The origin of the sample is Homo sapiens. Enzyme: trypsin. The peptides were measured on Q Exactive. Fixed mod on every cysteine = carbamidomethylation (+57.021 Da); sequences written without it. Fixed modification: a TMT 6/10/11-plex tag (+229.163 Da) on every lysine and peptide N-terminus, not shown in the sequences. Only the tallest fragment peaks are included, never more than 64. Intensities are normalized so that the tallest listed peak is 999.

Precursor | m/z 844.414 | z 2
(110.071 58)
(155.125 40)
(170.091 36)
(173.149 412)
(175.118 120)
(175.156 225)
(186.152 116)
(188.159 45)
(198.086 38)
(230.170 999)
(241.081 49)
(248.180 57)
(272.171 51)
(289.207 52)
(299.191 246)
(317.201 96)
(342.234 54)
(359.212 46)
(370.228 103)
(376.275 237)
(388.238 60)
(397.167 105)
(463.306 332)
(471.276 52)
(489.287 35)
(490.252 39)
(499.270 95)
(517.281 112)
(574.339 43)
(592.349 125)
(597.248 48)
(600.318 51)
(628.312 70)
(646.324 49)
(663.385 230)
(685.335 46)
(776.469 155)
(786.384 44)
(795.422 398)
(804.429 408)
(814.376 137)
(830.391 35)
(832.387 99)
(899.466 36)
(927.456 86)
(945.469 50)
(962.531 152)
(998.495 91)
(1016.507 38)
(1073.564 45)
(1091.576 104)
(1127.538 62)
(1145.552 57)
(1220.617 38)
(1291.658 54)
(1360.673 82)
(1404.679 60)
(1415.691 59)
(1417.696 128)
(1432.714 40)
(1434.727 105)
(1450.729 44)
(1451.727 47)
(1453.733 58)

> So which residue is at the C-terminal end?
K = lysine.

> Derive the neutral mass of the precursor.
Take the m/z, subtract 1.00728, multiply what remains by 2, and you get 1686.813 Da.

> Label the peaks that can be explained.
- intact tag, 230.170
- b2-H3PO4, 370.228
- y1, 376.275
- b1, 397.167
- y2, 463.306
- b3-H3PO4, 499.270
- y3-H2O, 574.339
- y3, 592.349
- b3, 597.248
- b4-H3PO4, 628.312
- y4, 663.385
- b5-H3PO4, 685.335
- y5, 776.469
- parent-H3PO4++, 795.422
- b6-H3PO4, 814.376
- b7-H3PO4, 927.456
- y7, 962.531
- b8-H3PO4, 998.495
- y8-H2O, 1073.564
- y8, 1091.576
- b9-H3PO4, 1127.538
- y9, 1220.617
- y10, 1291.658

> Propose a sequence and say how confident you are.
- S[Phospho]AEEGELAESK (0.99)